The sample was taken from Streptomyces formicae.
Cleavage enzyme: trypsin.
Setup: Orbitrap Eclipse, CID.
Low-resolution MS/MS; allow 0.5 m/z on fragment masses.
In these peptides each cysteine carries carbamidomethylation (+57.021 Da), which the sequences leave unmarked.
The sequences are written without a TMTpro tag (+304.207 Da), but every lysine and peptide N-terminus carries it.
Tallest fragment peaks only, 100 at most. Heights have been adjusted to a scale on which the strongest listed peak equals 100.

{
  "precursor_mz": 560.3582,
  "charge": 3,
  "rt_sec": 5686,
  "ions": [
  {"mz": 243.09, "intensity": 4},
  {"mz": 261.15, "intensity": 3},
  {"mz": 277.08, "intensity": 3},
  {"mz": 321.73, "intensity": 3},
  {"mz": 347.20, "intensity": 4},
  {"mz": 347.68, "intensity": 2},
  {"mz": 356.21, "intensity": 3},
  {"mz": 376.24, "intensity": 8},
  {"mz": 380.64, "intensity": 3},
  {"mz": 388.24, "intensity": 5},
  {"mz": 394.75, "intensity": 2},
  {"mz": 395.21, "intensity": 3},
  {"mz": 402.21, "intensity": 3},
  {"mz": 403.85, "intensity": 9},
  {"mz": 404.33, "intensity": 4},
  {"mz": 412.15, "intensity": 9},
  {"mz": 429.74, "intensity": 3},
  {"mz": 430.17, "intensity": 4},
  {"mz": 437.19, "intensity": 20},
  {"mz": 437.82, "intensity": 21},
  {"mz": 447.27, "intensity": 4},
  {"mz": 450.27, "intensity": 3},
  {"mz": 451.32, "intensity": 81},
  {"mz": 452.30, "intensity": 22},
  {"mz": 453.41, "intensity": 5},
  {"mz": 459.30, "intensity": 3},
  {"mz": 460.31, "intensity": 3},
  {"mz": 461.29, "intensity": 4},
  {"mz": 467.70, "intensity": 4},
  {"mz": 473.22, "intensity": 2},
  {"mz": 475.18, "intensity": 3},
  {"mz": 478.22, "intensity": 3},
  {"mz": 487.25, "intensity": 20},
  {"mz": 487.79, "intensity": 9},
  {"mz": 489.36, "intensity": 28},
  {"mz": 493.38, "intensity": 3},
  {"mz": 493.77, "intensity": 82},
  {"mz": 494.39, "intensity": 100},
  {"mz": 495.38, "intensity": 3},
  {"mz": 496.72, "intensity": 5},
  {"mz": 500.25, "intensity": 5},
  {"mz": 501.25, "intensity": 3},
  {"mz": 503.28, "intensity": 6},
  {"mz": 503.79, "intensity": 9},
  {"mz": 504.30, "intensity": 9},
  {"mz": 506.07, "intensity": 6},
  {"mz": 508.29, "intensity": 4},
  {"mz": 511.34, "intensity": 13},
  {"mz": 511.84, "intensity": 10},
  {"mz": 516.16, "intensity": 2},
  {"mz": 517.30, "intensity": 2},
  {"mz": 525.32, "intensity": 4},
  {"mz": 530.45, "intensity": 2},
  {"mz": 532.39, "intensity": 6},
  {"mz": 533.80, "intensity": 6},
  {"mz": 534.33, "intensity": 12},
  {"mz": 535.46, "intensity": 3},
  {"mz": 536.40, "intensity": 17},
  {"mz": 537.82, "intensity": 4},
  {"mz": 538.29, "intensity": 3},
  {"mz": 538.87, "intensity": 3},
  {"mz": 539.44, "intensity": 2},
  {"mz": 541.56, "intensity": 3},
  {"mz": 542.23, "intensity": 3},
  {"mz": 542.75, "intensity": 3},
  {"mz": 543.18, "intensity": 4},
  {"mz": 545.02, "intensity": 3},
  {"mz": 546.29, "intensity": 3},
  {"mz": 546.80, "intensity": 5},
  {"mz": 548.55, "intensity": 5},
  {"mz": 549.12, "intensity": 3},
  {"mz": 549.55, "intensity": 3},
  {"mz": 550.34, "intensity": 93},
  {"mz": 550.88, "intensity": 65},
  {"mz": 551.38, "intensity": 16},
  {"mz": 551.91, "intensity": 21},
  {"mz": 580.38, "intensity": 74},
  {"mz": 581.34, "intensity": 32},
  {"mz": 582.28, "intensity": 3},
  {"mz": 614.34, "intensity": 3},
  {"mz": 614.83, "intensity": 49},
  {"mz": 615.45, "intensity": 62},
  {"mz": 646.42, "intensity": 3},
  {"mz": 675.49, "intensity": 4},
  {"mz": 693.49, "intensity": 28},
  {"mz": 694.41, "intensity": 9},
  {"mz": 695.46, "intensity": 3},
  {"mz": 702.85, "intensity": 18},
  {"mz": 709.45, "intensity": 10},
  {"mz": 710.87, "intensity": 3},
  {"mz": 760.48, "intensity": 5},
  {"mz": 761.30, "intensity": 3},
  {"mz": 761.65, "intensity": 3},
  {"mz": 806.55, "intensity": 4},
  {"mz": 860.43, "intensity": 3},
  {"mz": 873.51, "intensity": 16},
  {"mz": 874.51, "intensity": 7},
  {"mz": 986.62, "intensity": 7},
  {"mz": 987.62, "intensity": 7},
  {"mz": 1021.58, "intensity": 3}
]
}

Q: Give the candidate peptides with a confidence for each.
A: AGLDVLLLEK
Confidence: 99%

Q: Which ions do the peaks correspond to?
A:
* 376.24 = b1
* 403.85 = y4^2+
* 437.19 = b6^2+
* 451.32 = y1
* 452.30 = y1 M+1
* 493.77 = b7^2+
* 546.29 = b3
* 550.34 = b8^2+
* 580.38 = y2
* 581.34 = y2 M+1
* 614.83 = b9^2+
* 693.49 = y3
* 694.41 = y3 M+1
* 760.48 = b5
* 761.30 = b5 M+1
* 806.55 = y4
* 873.51 = b6
* 874.51 = b6 M+1
* 986.62 = b7

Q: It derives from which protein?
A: Geranylgeranyl diphosphate reductase (KY5_4703, A0A291QDE6), residues 31 to 40; the same sequence is also encoded elsewhere (other genes: 1).

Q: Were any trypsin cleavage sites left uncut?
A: None present.

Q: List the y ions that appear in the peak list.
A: y1, y2, y3 and y4.